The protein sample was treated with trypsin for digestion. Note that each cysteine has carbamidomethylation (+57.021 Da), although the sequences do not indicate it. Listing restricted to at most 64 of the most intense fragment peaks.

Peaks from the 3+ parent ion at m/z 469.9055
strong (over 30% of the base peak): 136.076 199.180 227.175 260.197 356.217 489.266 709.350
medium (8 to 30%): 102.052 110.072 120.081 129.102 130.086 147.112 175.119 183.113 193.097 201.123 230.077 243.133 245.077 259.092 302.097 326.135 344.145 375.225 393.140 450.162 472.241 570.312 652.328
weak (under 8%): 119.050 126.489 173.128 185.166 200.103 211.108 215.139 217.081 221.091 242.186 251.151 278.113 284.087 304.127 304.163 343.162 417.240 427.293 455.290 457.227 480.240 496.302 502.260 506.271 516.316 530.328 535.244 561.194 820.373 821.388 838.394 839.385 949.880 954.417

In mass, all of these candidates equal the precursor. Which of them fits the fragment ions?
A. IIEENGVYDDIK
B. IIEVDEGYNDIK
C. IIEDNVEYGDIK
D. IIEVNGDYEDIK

B, i.e. IIEVDEGYNDIK.

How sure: 0.99
Labelled peaks:
y1-H2O: 129.102
y1-NH3: 130.086
imm Y: 136.076
y1: 147.112
GY-CO internal: 193.097
a2: 199.180
IE-CO internal: 215.139
DE-CO internal: 217.081
GY internal: 221.091
b2: 227.175
ND internal: 230.077
y2-H2O: 242.186
IE internal: 243.133
DE internal: 245.077
y2: 260.197
YN internal: 278.113
DEG-H2O internal: 284.087
DEG internal: 302.097
EVD-H2O internal: 326.135
NDI internal: 343.162
EVD internal: 344.145
b3: 356.217
y3: 375.225
YND internal: 393.140
a4: 427.293
GYND internal: 450.162
b4: 455.290
IEVD internal: 457.227
y4-NH3: 472.241
y4: 489.266
b5: 570.312
y5: 652.328
y6: 709.350
y7: 838.394